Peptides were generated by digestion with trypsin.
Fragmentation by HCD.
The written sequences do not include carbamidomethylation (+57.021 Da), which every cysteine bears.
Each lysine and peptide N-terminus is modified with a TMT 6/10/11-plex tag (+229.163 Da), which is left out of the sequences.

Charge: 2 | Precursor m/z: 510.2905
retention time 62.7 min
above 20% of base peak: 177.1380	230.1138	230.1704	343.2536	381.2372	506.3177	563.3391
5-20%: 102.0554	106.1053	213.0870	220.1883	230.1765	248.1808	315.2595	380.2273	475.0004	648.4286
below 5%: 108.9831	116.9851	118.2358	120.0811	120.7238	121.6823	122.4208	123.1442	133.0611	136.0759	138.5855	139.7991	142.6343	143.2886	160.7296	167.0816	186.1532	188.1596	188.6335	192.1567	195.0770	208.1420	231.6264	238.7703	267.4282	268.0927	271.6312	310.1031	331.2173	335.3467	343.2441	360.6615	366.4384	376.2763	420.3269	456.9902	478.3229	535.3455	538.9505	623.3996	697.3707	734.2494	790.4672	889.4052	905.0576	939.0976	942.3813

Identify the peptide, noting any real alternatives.
LYGINPN (very likely)

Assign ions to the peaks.
133.0611: y_1 | 136.0759: Imm-Y | 213.0870: y_2-NH3 | 230.1138: y_2 | 230.1704: intact tag | 315.2595: a_1 | 343.2536: b_1 | 478.3229: a_2 | 506.3177: b_2 | 535.3455: a_3 | 563.3391: b_3 | 790.4672: b_5

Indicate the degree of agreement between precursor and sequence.
The computed m/z is 510.2898; the error is therefore +1.4 ppm.

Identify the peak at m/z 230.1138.
m/z 230.1138 is due to y_2, that is, the last 2 residues (PN), charge 1+.